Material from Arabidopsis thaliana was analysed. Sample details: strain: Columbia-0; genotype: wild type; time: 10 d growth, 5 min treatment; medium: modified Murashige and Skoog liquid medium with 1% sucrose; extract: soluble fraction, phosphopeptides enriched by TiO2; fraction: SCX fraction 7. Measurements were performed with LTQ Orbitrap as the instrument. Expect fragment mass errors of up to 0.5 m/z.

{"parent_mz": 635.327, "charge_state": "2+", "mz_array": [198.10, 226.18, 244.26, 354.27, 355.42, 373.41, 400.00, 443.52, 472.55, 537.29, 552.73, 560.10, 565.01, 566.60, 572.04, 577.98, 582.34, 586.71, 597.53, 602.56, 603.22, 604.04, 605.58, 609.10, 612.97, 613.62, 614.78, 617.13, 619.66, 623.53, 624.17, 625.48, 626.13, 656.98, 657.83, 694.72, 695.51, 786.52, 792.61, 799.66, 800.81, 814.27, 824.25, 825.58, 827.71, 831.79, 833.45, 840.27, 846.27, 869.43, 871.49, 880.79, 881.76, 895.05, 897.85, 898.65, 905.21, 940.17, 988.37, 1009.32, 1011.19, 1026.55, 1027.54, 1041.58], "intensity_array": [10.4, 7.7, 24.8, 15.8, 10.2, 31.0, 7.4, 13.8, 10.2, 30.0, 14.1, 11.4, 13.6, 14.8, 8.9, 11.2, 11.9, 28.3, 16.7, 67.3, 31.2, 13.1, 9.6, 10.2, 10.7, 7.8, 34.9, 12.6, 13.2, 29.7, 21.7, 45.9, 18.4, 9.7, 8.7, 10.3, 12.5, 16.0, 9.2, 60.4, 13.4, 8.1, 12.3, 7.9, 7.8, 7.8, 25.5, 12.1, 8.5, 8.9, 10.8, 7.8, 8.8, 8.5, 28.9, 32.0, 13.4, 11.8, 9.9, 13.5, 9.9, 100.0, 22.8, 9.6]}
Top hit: NQQ(deam)VQNIAEPK
ID confidence: more likely than not, 75%
Next best: N(deam)QQVQNIAEPK (less likely, 15%)
From protein: Beta-fructofuranosidase, insoluble isoenzyme CWINV1 (CWINV1, Q43866); Protein positions: 148-158; Protein's organism: Arabidopsis thaliana; Precursor neutral mass: 1268.639 Da
Fragment assignments, taking the likeliest candidate: 226.18: b2-NH3 | 244.26: y2 | 354.27: b3-H2O | 373.41: y3 | 582.34: b5-NH3 | 695.51: b6-H2O | 799.66: y7 | 800.81: y7+i | 898.65: y8 | 1026.55: b9